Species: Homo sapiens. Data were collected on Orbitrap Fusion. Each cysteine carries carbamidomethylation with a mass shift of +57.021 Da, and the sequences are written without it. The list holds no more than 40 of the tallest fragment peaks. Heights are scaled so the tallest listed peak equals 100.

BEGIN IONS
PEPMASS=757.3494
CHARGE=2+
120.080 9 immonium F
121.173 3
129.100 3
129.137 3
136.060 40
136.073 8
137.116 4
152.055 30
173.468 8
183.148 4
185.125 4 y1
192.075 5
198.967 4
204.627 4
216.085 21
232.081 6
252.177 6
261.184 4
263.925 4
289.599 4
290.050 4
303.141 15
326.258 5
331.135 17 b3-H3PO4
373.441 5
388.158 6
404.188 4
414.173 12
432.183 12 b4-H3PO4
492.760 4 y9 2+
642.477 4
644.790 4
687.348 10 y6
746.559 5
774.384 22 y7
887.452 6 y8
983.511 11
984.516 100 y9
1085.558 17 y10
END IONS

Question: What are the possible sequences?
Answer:
- NS(+79.97)FTPLSSSNTIR(+10.01) (0.98)

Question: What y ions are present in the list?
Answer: y1, y6, y7, y8, y9 and y10.

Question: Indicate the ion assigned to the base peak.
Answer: The peak at m/z 984.516 is y9: the last 9 residues (PLSSSNTIR), charge 1+.

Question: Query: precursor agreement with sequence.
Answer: The mass error is -0.4 ppm, as the calculated m/z is 757.3497.

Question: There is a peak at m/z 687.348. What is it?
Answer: For m/z 687.348, the assignment is y6: the last 6 residues (SSNTIR), charge 1+.